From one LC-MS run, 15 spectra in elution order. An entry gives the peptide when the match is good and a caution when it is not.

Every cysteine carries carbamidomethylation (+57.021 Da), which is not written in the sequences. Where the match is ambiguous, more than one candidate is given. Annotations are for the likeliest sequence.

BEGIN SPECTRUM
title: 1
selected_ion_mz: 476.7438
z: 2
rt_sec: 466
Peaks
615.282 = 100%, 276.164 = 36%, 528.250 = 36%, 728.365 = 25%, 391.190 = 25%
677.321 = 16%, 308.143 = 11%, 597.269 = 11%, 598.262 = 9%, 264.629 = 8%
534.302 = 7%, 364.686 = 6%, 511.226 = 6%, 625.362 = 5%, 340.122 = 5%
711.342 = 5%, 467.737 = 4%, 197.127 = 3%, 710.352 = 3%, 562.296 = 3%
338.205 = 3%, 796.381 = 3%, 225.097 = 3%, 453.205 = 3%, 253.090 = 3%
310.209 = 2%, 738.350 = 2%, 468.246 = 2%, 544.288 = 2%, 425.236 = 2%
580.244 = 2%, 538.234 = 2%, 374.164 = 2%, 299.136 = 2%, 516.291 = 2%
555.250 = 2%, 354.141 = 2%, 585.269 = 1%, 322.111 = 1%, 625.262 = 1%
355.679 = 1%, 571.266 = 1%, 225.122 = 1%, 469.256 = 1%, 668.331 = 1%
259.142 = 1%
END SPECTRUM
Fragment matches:
276.16 → y2
391.19 → y3
528.25 → y4
264.63 → y4^2+
615.28 → y5
308.14 → y5^2+
728.37 → y6
364.69 → y6^2+
225.12 → b2
338.21 → b3
425.24 → b4
562.30 → b5
677.32 → b6
259.14 → y2-NH3
374.16 → y3-NH3
511.23 → y4-NH3
597.27 → y5-H2O
299.14 → y5-H2O^2+
710.35 → y6-H2O
711.34 → y6-NH3
355.68 → y6-H2O^2+
544.29 → b5-H2O
197.13 → a2
310.21 → a3
534.30 → a5
467.74 → p-H2O^2+
225.10 → internal SH
253.09 → internal HD
322.11 → internal SHD-H2O
340.12 → internal SHD
354.14 → internal HDT
453.21 → internal ISHD
Top candidate: [Glu->pyro-Glu]-EIISHDTR
Confidence: fair

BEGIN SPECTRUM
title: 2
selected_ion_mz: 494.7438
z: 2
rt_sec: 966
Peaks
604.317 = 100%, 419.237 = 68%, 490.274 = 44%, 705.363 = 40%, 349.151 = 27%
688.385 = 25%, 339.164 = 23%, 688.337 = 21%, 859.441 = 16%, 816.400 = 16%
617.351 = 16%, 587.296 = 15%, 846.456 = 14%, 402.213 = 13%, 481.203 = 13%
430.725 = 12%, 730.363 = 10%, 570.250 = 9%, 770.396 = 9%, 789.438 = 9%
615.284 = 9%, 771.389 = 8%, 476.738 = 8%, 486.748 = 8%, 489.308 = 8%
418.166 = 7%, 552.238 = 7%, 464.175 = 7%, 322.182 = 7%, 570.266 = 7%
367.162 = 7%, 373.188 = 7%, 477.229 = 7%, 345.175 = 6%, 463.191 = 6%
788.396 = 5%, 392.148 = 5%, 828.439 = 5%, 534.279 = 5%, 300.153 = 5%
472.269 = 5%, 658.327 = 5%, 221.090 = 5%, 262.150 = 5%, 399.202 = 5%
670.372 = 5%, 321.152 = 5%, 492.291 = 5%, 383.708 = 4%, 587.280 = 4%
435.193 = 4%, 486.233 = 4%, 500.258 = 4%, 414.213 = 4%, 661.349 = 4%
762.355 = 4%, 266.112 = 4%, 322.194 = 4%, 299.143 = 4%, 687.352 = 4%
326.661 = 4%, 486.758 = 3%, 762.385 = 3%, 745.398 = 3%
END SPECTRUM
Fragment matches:
322.18 → y2
419.24 → y3
490.27 → y4
604.32 → y5
705.36 → y6
788.40 → y7
859.44 → y8
570.25 → b6
402.21 → y3-NH3
587.30 → y5-NH3
687.35 → y6-H2O
688.34 → y6-NH3
770.40 → y7-H2O
266.11 → b3-H2O
367.16 → b4-H2O
481.20 → b5-H2O
552.24 → b6-H2O
486.23 → p-NH3^2+
Top candidate: EAT[Dehydrated]TNAPFR
Confidence: good
Mods: dehydration on T3; Chemical formula: C43H65N13O14; Precursor mass error: -4.4 ppm; Protein: Leukocyte elastase inhibitor (SERPINB1, P30740); Location: 178-186

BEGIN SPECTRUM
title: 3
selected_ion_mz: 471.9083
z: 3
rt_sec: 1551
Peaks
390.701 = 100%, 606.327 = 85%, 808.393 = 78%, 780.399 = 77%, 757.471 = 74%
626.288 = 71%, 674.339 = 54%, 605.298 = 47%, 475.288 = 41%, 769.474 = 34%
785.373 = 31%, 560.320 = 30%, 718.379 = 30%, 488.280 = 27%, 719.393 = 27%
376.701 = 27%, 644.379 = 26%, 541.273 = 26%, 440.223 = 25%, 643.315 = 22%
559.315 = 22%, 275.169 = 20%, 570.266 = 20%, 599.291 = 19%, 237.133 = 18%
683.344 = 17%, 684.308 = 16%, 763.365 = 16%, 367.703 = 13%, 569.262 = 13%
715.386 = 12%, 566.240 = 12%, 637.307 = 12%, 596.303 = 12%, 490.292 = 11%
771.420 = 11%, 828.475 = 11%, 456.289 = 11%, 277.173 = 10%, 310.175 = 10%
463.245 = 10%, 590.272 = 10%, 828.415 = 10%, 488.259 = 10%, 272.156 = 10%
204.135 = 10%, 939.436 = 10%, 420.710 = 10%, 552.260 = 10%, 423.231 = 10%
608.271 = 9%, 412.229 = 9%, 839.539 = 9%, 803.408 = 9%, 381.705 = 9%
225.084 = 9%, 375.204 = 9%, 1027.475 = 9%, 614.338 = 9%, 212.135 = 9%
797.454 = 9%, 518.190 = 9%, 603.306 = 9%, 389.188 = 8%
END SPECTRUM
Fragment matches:
204.14 → y2
275.17 → y3
475.29 → y5
606.33 → y6
423.23 → y9^2+
440.22 → b4
569.26 → b5
626.29 → b6
808.39 → b8
939.44 → b9
828.42 → y9-NH3
237.13 → b2-NH3
608.27 → b6-H2O
412.23 → a4
541.27 → a5
780.40 → a8
Top candidate: RPGEEGT[Dehydrated]VMSLAGK
Confidence: good
Mods: dehydration on T7; Chemical formula: C59H100N18O20S; Precursor mass error: -3.6 ppm; Protein: Mitochondrial import receptor subunit TOM40 homolog (TOMM40, O96008); Location: 240-253

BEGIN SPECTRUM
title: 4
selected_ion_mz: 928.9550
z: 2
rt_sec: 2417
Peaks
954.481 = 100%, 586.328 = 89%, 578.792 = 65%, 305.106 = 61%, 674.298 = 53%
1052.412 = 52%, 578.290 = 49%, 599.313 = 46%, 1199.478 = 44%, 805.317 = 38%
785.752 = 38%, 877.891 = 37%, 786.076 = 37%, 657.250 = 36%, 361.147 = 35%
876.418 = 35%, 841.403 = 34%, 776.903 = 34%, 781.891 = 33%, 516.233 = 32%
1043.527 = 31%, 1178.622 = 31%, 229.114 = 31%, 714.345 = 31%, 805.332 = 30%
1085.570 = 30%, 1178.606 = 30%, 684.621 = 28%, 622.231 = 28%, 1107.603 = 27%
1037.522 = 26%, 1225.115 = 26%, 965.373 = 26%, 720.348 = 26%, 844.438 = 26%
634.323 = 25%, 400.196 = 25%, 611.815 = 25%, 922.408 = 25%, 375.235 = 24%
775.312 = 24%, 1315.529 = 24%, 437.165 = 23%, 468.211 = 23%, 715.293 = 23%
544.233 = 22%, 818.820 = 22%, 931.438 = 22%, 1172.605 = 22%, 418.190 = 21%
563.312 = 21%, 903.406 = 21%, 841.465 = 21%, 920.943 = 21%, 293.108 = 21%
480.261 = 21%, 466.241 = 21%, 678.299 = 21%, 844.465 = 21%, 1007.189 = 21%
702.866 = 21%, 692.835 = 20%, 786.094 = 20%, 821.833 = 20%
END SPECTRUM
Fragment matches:
305.11 → y3
418.19 → y4
674.30 → y6
903.41 → y8
229.11 → b2
841.40 → b7
954.48 → b8
1037.52 → b9-H2O
Top candidate: VEIDQQQLTQQQLN[Deamidated]GN
Confidence: fair
Next best: VEIDQQQLTQQQLNGN[Deamidated], speculative
Positional isomers that this scan does not fully resolve.

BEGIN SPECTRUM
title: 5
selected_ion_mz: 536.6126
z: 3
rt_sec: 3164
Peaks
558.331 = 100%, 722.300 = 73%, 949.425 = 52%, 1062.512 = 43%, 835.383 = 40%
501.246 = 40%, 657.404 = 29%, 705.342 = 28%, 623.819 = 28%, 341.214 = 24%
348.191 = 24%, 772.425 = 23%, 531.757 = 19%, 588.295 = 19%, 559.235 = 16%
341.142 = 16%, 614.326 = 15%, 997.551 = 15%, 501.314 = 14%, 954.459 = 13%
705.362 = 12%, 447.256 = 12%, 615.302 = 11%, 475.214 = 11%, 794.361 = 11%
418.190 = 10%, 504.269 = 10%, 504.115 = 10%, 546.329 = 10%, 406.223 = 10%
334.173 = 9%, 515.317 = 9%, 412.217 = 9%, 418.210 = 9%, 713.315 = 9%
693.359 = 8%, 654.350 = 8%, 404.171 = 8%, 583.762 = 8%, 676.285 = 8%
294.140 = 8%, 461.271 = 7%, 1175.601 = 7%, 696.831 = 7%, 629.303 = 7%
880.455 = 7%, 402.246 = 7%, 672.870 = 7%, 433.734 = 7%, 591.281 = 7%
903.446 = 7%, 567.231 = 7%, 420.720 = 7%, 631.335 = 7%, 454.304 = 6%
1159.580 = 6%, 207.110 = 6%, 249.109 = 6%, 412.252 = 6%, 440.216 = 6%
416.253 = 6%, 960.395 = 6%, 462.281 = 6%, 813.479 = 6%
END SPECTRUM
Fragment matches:
559.24 → y4
722.30 → y5
835.38 → y6
418.19 → y6^2+
949.43 → y7
475.21 → y7^2+
1062.51 → y8
531.76 → y8^2+
1175.60 → y9
588.30 → y9^2+
623.82 → y10^2+
705.34 → y11^2+
546.33 → b5
615.30 → y10-NH3^2+
696.83 → y11-NH3^2+
334.17 → internal VYA
348.19 → internal YAL
412.25 → internal ALLN
447.26 → internal VYAL
454.30 → internal LLNL
567.23 → internal YEHH
Top candidate: VVYALLNLYEHHH
Confidence: firm
Mods: none; Chemical formula: C76H110N20O19; Precursor mass error: -6.0 ppm; Protein: Lanosterol synthase (LSS, P48449); Location: 295-307

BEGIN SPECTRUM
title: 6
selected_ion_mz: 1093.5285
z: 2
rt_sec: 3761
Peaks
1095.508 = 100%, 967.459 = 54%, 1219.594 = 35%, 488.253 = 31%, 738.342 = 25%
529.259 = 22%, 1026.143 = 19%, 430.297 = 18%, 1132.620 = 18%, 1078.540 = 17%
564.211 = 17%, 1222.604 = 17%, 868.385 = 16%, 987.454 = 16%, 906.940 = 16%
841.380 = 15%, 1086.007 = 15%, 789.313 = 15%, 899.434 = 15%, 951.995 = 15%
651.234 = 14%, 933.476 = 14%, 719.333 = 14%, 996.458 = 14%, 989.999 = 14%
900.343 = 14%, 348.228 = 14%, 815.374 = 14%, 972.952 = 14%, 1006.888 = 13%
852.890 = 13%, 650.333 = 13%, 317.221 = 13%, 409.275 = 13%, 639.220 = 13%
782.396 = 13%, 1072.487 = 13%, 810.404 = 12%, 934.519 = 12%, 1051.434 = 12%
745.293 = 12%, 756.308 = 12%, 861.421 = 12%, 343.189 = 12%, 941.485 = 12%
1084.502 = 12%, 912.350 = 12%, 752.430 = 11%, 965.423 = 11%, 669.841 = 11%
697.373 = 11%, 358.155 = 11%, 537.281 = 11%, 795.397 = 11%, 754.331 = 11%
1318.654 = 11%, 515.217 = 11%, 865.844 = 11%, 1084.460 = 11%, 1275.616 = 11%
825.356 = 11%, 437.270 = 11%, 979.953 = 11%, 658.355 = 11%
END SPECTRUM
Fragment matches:
317.22 → y3
430.30 → y4
1219.59 → y12
1318.65 → y13
868.39 → b8
967.46 → b9
719.33 → b7-H2O
1084.50 → p-H2O^2+
Top candidate: LTGSYNTMVGNN[Deamidated]EGSMVLGLK
Confidence: speculative
Next best: LTGSYNTMVGN[Deamidated]NEGSMVLGLK, speculative
Positional isomers that this scan does not fully resolve.

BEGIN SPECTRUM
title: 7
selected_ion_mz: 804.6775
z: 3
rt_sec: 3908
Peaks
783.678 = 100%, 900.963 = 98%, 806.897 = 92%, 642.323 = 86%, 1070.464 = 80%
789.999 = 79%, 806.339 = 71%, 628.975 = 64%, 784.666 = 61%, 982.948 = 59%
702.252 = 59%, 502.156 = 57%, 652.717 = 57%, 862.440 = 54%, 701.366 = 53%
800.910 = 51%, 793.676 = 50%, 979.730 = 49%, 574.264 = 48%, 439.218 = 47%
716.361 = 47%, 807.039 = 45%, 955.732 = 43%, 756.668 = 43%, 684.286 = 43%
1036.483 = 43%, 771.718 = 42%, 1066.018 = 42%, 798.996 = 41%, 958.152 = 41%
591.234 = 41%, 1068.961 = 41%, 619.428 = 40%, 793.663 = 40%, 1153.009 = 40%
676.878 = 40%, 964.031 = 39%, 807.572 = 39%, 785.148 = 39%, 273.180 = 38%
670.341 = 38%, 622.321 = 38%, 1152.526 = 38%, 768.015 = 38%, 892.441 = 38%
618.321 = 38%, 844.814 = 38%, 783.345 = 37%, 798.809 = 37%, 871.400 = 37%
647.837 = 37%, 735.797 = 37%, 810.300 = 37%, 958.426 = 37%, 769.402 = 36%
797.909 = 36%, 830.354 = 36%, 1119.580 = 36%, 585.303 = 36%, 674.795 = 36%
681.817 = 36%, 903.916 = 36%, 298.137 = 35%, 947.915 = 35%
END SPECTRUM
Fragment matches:
862.44 → y8
783.35 → p-CH4SO^3+
799.00 → p-NH3^3+
783.68 → p-CH4SO^3+ iso1
Top candidate: MQEAM[Oxidation]TQEVSDVFSDTTTPIK with a calcium ion in place of two protons (+37.947 Da) (unlocalised)
Confidence: speculative
Next best: M[Oxidation]QEAMTQEVSDVFSDTTTPIK with a calcium ion in place of two protons (+37.947 Da) (unlocalised), speculative
Positional isomers that this scan does not fully resolve.

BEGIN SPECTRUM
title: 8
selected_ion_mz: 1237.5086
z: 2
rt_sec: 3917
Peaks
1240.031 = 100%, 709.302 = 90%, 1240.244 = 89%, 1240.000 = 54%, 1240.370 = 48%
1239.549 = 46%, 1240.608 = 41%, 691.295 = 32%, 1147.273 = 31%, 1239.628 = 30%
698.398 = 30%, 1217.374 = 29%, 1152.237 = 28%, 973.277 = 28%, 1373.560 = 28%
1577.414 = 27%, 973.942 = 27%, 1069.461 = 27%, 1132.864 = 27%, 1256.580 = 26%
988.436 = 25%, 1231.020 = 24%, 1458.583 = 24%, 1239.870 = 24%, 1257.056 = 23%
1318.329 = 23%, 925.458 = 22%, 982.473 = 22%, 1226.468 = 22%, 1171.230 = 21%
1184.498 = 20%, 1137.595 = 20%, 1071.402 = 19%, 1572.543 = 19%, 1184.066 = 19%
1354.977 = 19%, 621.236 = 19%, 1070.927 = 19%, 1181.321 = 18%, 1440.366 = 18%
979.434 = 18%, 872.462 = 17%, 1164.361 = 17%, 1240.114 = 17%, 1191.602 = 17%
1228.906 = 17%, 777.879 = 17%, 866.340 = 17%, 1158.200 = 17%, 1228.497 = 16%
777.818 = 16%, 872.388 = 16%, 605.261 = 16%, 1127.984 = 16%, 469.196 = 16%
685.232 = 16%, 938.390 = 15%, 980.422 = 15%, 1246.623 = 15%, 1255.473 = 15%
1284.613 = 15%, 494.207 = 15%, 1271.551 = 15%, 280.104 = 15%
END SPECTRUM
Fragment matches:
938.39 → y8
1458.58 → y12
709.30 → b6
872.39 → b7
1373.56 → b12
988.44 → b17^2+
1255.47 → y11-NH3
691.30 → b6-H2O
1184.50 → b10-H2O
979.43 → b17-H2O^2+
1228.50 → p-H2O^2+
Top candidate: LLDDHDYGSWGNYN[Deamidated]NPLYDDS
Confidence: speculative
Next best: LLDDHDYGSWGNYNN[Deamidated]PLYDDS, speculative; LLDDHDYGSWGNYNNPLYDDS picked at isotope +1, speculative; LLDDHDYGSWGN[Deamidated]YNNPLYDDS, speculative

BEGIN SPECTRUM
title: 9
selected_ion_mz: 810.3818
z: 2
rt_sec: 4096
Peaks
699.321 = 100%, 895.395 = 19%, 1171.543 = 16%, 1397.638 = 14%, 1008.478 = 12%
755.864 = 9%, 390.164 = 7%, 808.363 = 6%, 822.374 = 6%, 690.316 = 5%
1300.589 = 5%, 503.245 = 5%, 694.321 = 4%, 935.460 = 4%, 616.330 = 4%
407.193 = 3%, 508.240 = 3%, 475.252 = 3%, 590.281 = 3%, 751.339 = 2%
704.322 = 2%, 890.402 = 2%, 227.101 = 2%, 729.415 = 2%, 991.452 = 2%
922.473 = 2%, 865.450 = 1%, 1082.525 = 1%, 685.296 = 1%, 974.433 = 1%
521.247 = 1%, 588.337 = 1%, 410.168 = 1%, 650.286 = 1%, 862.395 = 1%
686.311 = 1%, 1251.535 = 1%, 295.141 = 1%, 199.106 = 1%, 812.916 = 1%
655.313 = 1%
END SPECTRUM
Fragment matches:
521.25 → y4
650.29 → y5
751.34 → y6
822.37 → y7
935.46 → y8
1082.53 → y9
295.14 → b2
410.17 → b3
685.30 → b5
503.25 → y4-H2O
Top candidate: FFDQFLATEVCSR
Confidence: good
Mods: only the fixed ones; Chemical formula: C73H106N18O22S; Precursor mass error: +2.5 ppm; Protein: Gastric triacylglycerol lipase (LIPF, P07098); Location: 236-248

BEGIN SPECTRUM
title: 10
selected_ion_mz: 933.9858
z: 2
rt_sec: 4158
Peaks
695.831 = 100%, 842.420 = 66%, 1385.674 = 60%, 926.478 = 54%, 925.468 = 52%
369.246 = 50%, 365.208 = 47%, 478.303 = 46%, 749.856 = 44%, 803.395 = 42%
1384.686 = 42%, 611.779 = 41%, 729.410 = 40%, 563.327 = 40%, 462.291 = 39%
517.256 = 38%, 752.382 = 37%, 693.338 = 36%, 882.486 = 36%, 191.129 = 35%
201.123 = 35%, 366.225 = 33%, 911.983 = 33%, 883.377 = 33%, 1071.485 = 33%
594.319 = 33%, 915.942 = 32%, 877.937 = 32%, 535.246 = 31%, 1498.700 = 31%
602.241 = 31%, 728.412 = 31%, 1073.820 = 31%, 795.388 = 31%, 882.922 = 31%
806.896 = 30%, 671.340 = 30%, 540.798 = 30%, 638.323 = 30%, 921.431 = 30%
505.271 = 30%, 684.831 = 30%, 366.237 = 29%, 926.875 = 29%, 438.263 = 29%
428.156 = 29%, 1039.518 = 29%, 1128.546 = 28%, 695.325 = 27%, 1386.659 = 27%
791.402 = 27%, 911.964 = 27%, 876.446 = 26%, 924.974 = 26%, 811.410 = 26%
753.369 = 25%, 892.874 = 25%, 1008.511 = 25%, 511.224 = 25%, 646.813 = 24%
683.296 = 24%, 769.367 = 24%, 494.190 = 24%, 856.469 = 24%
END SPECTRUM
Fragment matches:
478.30 → y4
856.47 → y8
1384.69 → y13
1498.70 → y14
749.86 → y14^2+
369.25 → b4
201.12 → y2-NH3
563.33 → b6-NH3
924.97 → p-H2O^2+
925.47 → p-NH3^2+
Top candidate: LAALNPESNTAGLDIFAK and a sodium ion in place of a proton (+21.982 Da), position not fixed by the fragments
Confidence: speculative

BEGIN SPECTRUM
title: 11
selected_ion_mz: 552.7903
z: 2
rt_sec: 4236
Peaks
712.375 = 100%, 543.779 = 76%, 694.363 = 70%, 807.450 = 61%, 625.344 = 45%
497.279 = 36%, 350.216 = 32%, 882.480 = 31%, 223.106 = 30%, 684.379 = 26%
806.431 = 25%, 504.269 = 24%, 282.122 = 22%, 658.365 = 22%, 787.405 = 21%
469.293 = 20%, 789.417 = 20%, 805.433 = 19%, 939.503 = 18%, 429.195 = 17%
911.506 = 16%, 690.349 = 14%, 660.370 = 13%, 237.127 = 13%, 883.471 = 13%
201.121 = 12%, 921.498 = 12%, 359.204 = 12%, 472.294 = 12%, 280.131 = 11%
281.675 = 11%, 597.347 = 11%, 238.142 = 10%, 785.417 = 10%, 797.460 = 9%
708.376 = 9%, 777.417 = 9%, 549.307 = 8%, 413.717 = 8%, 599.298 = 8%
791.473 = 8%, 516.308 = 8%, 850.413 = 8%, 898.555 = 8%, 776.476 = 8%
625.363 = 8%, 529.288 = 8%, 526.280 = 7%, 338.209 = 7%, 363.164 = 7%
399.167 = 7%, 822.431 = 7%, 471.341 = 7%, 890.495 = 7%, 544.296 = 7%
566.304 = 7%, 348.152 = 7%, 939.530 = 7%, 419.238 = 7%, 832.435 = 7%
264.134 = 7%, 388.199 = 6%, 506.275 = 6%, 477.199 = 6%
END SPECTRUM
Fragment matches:
223.11 → y2
280.13 → y3
350.22 → b3
497.28 → b4
625.34 → b6
712.38 → b7
882.48 → b9
939.50 → b10
694.36 → b7-H2O
807.45 → b8-H2O
921.50 → b10-H2O
469.29 → a4
597.35 → a6
684.38 → a7
911.51 → a10
201.12 → internal SL
363.16 → internal FGAS
Top candidate: VHLFGASLGGF
Confidence: firm
Mods: none; Chemical formula: C53H77N13O13; Precursor mass error: -9.3 ppm; Protein: Maspardin (SPG21, Q9NZD8); Location: 103-113

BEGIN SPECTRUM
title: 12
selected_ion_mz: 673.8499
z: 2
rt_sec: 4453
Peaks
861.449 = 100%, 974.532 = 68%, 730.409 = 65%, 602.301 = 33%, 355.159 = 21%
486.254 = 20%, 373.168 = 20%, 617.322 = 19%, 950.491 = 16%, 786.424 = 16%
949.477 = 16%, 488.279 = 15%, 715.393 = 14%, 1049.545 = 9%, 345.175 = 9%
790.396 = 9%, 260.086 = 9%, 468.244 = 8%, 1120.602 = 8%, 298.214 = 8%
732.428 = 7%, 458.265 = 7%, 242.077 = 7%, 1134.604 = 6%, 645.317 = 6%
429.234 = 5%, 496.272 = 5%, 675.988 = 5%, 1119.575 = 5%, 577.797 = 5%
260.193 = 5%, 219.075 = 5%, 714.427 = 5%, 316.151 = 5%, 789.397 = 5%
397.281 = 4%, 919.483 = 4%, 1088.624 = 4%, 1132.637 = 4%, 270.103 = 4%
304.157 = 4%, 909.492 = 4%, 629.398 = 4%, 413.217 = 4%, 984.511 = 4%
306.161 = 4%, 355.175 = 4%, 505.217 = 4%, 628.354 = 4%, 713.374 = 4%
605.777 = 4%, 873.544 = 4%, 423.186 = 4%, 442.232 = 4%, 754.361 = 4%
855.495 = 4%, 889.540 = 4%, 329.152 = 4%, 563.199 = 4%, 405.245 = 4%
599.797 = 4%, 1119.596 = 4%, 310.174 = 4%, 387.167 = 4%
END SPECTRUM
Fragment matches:
304.16 → y2
488.28 → y4
617.32 → y5
730.41 → y6
861.45 → y7
974.53 → y8
260.09 → b3
373.17 → b4
486.25 → b5
713.37 → y6-NH3
242.08 → b3-H2O
355.16 → b4-H2O
468.24 → b5-H2O
345.18 → a4
316.15 → internal N[Deamidated]SI
429.23 → internal N[Deamidated]SII
Top candidate: GN[Deamidated]SIIMLEALER
Confidence: firm
Mods: deamidation on N2; Chemical formula: C57H99N15O20S; Precursor mass error: -4.4 ppm

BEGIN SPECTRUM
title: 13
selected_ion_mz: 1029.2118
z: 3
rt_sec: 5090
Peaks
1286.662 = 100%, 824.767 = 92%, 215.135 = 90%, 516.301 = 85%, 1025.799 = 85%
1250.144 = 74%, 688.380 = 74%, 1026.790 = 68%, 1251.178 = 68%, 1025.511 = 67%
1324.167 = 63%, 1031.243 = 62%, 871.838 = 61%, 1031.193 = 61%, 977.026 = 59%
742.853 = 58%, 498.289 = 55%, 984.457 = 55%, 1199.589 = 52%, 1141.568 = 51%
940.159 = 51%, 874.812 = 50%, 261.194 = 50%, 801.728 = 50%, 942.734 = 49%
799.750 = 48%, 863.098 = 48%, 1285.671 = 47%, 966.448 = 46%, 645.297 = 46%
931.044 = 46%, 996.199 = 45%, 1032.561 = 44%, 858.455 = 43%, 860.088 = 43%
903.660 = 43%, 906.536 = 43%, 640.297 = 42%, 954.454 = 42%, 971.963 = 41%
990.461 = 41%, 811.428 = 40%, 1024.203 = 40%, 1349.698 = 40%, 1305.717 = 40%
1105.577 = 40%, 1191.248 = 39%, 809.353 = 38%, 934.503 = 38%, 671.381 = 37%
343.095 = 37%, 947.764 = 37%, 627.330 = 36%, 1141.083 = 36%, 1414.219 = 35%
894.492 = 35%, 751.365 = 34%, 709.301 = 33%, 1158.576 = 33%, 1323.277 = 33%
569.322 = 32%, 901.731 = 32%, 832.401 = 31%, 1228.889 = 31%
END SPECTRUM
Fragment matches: nothing assigned
Top candidate: unknown

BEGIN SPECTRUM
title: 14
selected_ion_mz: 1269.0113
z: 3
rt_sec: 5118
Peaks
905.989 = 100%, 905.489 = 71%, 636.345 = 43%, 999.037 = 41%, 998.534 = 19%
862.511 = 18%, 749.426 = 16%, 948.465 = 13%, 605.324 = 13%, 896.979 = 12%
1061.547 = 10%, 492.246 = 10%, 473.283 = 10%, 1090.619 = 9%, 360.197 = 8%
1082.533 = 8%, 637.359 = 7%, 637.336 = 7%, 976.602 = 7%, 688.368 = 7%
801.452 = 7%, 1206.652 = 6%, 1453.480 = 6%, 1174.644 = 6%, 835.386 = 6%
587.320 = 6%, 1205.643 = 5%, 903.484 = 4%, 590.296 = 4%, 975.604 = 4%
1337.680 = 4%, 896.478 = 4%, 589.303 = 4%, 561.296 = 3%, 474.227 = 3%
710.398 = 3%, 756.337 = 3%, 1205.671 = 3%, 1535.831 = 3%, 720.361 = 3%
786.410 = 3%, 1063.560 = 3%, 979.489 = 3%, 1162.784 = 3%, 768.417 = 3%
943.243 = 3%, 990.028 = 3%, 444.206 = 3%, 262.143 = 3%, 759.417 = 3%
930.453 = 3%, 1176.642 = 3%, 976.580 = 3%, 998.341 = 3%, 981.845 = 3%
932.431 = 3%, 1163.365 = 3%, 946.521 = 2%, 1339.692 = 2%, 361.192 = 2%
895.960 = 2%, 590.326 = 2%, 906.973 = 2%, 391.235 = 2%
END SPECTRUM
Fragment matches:
360.20 → y3
473.28 → y4
1535.83 → y14
768.42 → y14^2+
786.41 → b14^2+
759.42 → y14-H2O^2+
Top candidate: LIEVERSNAM[Oxidation]LVAEKAALQGQLQHLEGQLGSLQGR picked at isotope +2
Confidence: tentative
Next best: VLM[Oxidation]LQNNQLRHVPTEALQNLRSLQSLHLHNNR picked at isotope +2, speculative
Different peptides fit this precursor.

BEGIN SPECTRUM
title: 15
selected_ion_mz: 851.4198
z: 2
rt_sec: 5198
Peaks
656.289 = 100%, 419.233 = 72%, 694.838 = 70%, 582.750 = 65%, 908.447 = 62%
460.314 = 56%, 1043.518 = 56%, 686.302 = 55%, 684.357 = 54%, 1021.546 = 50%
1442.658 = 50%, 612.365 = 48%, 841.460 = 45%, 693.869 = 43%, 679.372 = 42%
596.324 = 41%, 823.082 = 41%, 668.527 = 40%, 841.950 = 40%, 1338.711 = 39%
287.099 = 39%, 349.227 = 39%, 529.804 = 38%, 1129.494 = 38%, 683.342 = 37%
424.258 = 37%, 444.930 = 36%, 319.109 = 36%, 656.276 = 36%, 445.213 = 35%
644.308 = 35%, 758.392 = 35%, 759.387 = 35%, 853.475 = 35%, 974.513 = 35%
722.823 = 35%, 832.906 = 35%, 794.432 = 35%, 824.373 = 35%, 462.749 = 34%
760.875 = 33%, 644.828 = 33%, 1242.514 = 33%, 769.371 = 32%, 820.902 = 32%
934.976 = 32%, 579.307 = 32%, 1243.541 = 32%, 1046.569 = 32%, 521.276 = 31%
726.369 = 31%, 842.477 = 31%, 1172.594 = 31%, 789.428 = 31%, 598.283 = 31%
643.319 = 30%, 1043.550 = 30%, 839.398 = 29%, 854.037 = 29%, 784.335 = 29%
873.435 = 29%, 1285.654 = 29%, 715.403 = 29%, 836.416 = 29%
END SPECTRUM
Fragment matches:
460.31 → y4
726.37 → y6
873.44 → y7
1043.55 → y9
1172.59 → y10
1285.65 → y11
758.39 → y13^2+
1242.51 → b11
1442.66 → b13
684.36 → y12-NH3^2+
Top candidate: ADMVIEAVFEDLSLK and a sodium ion in place of a proton (+21.982 Da), position not fixed by the fragments
Confidence: tentative

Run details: In terms of species, the sample is from Homo sapiens. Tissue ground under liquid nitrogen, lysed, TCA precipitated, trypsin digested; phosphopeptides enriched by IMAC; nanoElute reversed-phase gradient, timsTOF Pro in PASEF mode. Sample conditions: material: esophagogastric junction tissue. Enzyme used for proteolysis: trypsin.